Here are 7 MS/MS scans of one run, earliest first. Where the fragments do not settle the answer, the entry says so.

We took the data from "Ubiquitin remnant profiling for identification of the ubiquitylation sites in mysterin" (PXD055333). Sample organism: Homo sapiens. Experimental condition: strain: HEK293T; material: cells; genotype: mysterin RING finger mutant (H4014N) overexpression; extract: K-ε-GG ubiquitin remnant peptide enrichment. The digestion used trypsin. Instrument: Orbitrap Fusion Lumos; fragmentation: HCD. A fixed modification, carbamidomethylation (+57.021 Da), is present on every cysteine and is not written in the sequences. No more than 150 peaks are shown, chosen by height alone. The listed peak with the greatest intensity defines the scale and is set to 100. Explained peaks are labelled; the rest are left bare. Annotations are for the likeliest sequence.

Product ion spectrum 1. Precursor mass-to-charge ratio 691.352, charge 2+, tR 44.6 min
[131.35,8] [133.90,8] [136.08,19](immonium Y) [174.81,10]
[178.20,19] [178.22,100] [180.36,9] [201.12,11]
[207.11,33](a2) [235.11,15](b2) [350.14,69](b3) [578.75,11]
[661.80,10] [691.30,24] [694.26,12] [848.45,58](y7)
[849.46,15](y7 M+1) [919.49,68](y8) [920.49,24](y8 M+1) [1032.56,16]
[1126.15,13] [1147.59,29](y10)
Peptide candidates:
  AYDIAGSTK(+114.04)DVK 70%
  AYDIAGSTKDVK(+114.04) 20%
Positional isomers that this scan does not fully resolve.

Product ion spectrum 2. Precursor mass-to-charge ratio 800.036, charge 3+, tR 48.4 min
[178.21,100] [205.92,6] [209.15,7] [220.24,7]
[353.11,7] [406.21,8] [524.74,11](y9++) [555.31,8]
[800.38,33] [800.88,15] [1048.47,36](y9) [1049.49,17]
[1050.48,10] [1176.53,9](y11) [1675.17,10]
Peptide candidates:
  GASSAYLENSK(+114.04)GAPNNSCSEIK 60%

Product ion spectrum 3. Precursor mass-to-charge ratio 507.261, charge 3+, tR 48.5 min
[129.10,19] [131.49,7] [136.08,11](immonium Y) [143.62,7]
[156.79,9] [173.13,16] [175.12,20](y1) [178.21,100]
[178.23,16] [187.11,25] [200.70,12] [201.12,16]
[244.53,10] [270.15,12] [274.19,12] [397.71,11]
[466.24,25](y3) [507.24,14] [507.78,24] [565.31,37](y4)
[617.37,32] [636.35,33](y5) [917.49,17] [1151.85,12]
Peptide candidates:
  KDPK(+114.04)DWAVQYR 80%
  K(+114.04)DPKDWAVQYR 5%
Positional isomers that this scan does not fully resolve.

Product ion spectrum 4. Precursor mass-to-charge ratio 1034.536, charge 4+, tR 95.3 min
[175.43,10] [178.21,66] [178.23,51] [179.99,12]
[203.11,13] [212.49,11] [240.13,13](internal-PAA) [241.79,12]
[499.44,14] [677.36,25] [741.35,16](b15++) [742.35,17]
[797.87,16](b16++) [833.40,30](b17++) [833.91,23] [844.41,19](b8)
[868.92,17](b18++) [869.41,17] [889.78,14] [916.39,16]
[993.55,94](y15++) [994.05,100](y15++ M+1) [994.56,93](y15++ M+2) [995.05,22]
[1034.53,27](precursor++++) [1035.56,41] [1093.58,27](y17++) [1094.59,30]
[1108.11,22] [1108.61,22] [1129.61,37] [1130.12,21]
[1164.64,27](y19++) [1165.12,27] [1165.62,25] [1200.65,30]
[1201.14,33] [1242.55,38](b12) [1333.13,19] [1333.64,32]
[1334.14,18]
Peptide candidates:
  RCGTLGAQPDGEPAALAAAAAAEPPFYK(+114.04)DVWQVIVKPR 55%

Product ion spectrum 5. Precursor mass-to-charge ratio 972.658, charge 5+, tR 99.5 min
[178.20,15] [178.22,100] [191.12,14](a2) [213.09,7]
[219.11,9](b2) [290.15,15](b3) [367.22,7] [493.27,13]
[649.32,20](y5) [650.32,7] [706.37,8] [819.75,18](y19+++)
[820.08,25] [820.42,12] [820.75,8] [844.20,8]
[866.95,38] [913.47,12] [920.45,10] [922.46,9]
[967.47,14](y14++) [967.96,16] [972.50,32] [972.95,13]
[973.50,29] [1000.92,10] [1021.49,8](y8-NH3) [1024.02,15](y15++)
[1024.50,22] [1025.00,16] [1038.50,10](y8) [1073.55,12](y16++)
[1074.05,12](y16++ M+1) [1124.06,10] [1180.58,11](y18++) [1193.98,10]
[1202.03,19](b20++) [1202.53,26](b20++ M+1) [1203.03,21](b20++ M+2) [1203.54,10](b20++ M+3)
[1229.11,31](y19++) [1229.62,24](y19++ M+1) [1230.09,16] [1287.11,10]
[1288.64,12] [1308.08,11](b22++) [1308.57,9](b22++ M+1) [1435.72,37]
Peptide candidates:
  AFALNDLDDYEKHFTVMNYDPDVVLK(+114.04)QVHCEEFIPEFEK 90%

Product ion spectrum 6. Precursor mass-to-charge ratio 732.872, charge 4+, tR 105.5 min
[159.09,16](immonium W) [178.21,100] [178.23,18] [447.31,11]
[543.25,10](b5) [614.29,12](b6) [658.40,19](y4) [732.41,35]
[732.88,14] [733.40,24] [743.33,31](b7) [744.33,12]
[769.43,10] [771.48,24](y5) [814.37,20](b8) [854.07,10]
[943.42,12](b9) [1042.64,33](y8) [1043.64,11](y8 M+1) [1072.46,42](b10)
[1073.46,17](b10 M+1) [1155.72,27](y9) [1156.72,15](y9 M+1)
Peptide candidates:
  RGEAEAEAEEWEAESVLGTLLQK(+114.04)LR 90%

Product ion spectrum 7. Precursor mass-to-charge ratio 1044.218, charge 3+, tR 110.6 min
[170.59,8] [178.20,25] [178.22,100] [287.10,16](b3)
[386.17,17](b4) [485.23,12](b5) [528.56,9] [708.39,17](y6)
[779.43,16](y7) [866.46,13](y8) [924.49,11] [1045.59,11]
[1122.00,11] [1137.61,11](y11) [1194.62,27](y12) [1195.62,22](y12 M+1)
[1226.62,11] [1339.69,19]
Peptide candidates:
  DNGVVPVVK(+114.04)ELMGEEILGASLSAPLTSYK 90%